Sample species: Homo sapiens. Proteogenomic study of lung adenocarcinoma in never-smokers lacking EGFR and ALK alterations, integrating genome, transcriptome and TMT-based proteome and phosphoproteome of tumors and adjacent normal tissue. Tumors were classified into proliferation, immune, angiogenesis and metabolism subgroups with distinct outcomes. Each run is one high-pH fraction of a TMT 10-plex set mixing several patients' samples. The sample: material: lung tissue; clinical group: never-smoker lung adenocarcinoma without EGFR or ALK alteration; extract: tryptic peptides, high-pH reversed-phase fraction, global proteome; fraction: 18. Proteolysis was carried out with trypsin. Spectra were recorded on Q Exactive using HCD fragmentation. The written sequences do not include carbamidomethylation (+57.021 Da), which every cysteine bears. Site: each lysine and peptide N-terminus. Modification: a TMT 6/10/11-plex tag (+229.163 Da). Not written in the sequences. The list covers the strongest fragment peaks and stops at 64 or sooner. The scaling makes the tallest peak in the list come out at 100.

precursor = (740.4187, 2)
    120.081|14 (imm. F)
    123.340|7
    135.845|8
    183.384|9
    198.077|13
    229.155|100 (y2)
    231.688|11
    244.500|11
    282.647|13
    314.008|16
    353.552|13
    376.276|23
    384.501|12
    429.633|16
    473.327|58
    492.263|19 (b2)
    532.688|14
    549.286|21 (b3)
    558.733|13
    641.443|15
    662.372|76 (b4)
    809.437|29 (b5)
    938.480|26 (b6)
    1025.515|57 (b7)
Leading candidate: FDGIFESLLPI - secure, 99%
Modifications: only the fixed ones | Monoisotopic mass: 1478.8224 Da | Precursor mass error: +0.3 ppm | Matched intensity: 57% | Bond coverage: 7 of 10 | Measured neutral mass: 1478.823 Da | Peptide ends: one end was not made by the enzyme